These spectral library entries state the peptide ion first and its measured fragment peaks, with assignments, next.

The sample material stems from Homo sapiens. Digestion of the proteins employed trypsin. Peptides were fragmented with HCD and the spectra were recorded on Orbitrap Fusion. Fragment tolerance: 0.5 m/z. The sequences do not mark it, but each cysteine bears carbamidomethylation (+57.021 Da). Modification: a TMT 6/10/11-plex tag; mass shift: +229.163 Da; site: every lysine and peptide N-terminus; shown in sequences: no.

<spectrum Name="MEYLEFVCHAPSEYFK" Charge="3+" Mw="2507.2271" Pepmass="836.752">
<mz>209.13 230.20 248.22 298.13 369.28 376.34 377.30 490.36 523.39 524.33 653.38 686.47 687.50 706.13 766.47 767.47 815.54 867.53 895.53 896.52 897.51 902.55 903.54 999.63 1000.63 1001.64 1042.63 1043.63 1044.62 1070.70 1071.64 1141.67 1142.67 1143.68 1210.66 1211.67 1273.77 1301.74 1302.69 1303.73</mz>
<I>94 280 130 103 98 426 119 122 265 91 176 241 126 89 207 100 97 85 714 350 88 132 86 999 775 165 476 394 90 225 160 373 336 142 131 108 99 242 296 93</I>
<annotation>"" "" "" "" "" "y1" "y1 13C" "b2" "y2" "y2 13C" "b3" "y3" "y3 13C" "" "b4" "b4 13C" "y4" "a5" "b5" "b5 13C" "" "y5" "y5 13C" "y6" "y6 13C" "" "b6" "b6 13C" "" "y7" "y7 13C" "b7" "b7 13C" "" "" "" "" "b8" "" ""</annotation>
</spectrum>
Probability: 0.99

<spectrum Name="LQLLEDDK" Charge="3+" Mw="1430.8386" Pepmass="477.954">
<mz>136.13 169.17 175.20 197.21 230.24 244.15 248.22 313.29 315.32 331.28 343.32 360.33 365.31 376.33 377.36 414.37 429.40 433.35 471.42 472.37 473.38 489.36 491.39 527.50 530.40 542.40 556.44 584.47 585.47 601.54 606.41 607.34 643.45 684.54 697.55 712.54 717.41 735.41 736.49 758.46</mz>
<I>161 93 78 88 506 80 150 84 175 91 389 125 103 776 250 193 140 81 999 166 131 106 315 254 95 82 218 984 221 143 368 89 91 106 164 268 151 349 95 137</I>
<annotation>"" "" "" "" "" "" "" "" "a1" "" "b1" "" "" "y1" "y1 13C" "" "" "" "b2 or b6++" "" "" "" "y2" "" "" "" "a3" "b3" "b3 13C" "" "y3" "y3 13C" "" "" "b4" "" "y4-H2O" "y4" "y4 13C" ""</annotation>
</spectrum>
Probability: 0.99

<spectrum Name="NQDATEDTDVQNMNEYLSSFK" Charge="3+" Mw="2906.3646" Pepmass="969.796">
<mz>226.14 230.23 244.16 246.13 343.24 344.21 376.33 472.28 523.44 524.39 543.96 587.35 588.31 601.48 610.48 611.42 658.37 659.42 697.46 698.45 741.43 759.47 760.48 810.57 811.61 888.48 889.44 973.64 974.63 1003.53 1004.57 1104.57 1216.74 1217.79 1219.64 1220.60 1221.59 1318.71 1319.69 1447.84</mz>
<I>136 397 138 167 133 120 601 175 423 138 125 470 230 168 511 194 443 155 999 456 126 327 135 485 214 380 178 335 225 348 242 130 135 156 949 569 148 322 198 134</I>
<annotation>"" "" "" "" "" "" "y1" "b2" "y2" "y2 13C" "" "b3" "b3 13C" "" "y3" "y3 13C" "b4" "b4 13C" "y4" "y4 13C" "b5-H2O" "b5" "b5 13C" "y5" "y5 13C" "b6" "b6 13C" "y6" "y6 13C" "b7" "b7 13C" "b8" "y8" "" "b9" "b9 13C" "" "b10" "b10 13C" ""</annotation>
</spectrum>
Probability: 0.99

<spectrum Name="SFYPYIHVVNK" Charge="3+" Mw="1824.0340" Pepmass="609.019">
<mz>175.17 209.19 230.21 248.22 343.29 361.24 362.50 376.34 413.35 414.37 464.32 473.39 490.40 491.34 513.35 569.44 576.97 589.50 590.54 599.47 627.42 628.44 688.52 727.49 728.48 825.61 856.58 857.62 859.53 874.47 887.54 888.56 972.58 1000.63 1001.65 1058.67 1059.68 1060.73 1061.64 1062.69</mz>
<I>229 141 665 233 224 460 240 370 202 156 238 139 749 189 202 304 210 999 263 160 806 189 615 445 145 276 342 137 228 152 823 309 249 735 306 176 289 221 204 259</I>
<annotation>"" "" "" "" "" "" "" "y1" "y5++" "" "b2" "y2-NH3" "y2" "y2 13C" "" "b7++" "" "y3" "y3 13C" "a3" "b3" "b3 13C" "y4" "" "" "y5" "" "" "" "" "b5" "b5 13C" "" "b6" "b6 13C" "" "" "" "" ""</annotation>
</spectrum>
Probability: 0.99

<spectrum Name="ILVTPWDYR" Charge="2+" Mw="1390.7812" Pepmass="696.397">
<mz>136.09 159.06 175.10 230.23 248.20 287.21 301.26 315.28 321.14 338.21 343.24 358.28 376.32 377.26 385.38 386.34 399.22 456.41 457.37 473.38 485.32 489.42 490.38 542.39 555.45 556.32 571.79 639.47 656.51 668.49 687.64 736.44 907.69 936.60 1049.62 1054.70 1233.78 1234.75 1236.76 1237.80</mz>
<I>167 105 256 850 237 126 99 217 115 999 357 332 339 128 99 427 115 315 208 193 420 106 118 784 290 102 104 174 326 612 98 129 101 106 226 254 122 224 151 150</I>
<annotation>"Imm-Y" "Imm-W" "y1" "" "" "" "" "a1" "y2-NH3" "y2" "b1" "" "" "" "" "" "" "b2" "" "" "" "" "" "" "b3" "b3 13C" "" "y4" "b4" "" "precursor-H2O++" "y5" "" "y7" "y8" "b7" "" "" "" ""</annotation>
</spectrum>
Probability: 0.99